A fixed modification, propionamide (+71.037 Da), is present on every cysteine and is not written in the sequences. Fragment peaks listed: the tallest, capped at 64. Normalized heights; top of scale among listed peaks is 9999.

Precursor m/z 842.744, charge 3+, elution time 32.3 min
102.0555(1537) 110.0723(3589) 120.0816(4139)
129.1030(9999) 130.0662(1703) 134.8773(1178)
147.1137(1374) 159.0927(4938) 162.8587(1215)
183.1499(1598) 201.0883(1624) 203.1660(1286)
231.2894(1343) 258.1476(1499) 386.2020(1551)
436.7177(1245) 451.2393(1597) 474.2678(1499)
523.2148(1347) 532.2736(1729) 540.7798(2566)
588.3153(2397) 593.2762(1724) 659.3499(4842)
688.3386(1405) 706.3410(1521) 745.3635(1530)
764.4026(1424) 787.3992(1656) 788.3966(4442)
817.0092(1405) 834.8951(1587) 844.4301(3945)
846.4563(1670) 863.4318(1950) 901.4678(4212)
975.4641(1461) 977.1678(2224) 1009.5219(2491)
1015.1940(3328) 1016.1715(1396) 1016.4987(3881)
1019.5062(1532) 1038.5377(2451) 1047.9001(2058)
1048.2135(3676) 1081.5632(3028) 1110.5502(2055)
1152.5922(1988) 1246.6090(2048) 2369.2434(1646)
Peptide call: EPHQTLVGFAAETEDLEANAQQK
Confidence: firm
Mods: none | Formula: C108H168N30O40 | Monoisotopic mass: 2525.2034 Da | Intensity explained: 56% | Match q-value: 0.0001 | Protein: Coenzyme A biosynthesis bifunctional protein CoaBC (coaBC, A0A1M6BQP6) | Residues: 315-337 | Measured neutral mass: 2525.210 Da
Marked peaks:
102.06: a1
110.07: Imm-H
120.08: Imm-F
129.10: y1-H2O
147.11: y1
201.09: int(AE)
258.15: y2-NH3
386.20: y3-NH3
451.24: y8++
474.27: y4
532.27: b10-NH3++
540.78: b10++
588.32: y5
593.28: b5
659.35: y6
688.34: b6-H2O
706.34: b6
787.40: b7-H2O
788.40: y7
844.43: b8-H2O
901.47: y8
1009.52: b9
1016.50: y9
1246.61: y11

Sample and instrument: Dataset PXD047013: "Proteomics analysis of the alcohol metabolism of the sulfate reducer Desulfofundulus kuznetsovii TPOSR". organism=Desulfofundulus sp. TPOSR. The sample: strain: TPOSR (DSM 110707); genome: GCF_011393055.1; material: cells; treatment: lactate (20 mM) as electron donor; time: mid-exponential phase. Proteins were subjected to digestion with trypsin. Spectra were recorded on Orbitrap Exploris 480 using HCD fragmentation.